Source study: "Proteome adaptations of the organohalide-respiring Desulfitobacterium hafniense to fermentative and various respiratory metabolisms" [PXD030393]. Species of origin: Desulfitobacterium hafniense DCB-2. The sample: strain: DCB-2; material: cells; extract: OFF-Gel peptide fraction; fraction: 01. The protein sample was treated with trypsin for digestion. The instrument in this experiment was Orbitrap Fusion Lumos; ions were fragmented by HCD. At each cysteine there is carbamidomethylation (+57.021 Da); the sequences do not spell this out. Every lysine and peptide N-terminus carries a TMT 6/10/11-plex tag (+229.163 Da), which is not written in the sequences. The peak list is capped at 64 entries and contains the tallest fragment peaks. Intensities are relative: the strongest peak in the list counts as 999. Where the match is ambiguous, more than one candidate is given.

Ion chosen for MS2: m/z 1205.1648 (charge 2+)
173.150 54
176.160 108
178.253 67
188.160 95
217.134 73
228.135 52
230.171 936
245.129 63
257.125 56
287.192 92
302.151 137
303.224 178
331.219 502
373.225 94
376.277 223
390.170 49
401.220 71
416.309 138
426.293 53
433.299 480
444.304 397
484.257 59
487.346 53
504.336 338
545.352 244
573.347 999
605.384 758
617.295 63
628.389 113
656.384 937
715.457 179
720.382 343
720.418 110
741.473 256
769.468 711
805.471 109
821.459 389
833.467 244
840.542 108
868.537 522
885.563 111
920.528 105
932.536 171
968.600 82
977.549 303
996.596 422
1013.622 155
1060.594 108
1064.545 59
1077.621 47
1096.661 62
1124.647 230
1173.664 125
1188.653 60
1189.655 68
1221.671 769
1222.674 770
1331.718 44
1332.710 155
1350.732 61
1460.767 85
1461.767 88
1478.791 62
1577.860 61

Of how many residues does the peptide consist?
Peptide length = 18 residues.

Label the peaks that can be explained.
y1+ +K	376.277
y2+ +G	433.299
y3+ +A	504.336
y4+ +T	605.384
y5+ +D	720.418
y6+ +T	821.459
y7+ +V	920.528
y8+ +G	977.549
y10+ +PF	1221.671
b1+ +T	331.219
b2+ +L	444.304
b3+ +E	573.347
b4+ +M[+15.9949]	720.382
b5+ +I	833.467
b6+ +V	932.536
b7+ +Q	1060.594
b8+ +Q	1188.653
y11-H2O+	1331.718
y11-NH3+	1332.710
y12-NH3+	1460.767
b2-H2O+	426.293
b4-CH4SO+	656.384
b5-CH4SO+	769.468
b6-CH4SO+	868.537
b7-CH4SO+	996.596
a1+	303.224
a2+	416.309
a3+	545.352
a5+	805.471
internal-PF-CO	217.134
internal-VQ	228.135
internal-PF	245.129
internal-QQ	257.125
internal-PFG	302.151
internal-LEM[+15.9949]	390.170
internal-PFGV	401.220
internal-PFGVTD	617.295
whole tag	230.171
b8+ isotope	1189.655
y10+ isotope	1222.674
y12-NH3+ isotope	1461.767

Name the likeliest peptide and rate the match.
TLEM[+15.9949]IVQQPFGVTDTAGK (99%)

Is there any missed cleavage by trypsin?
Zero.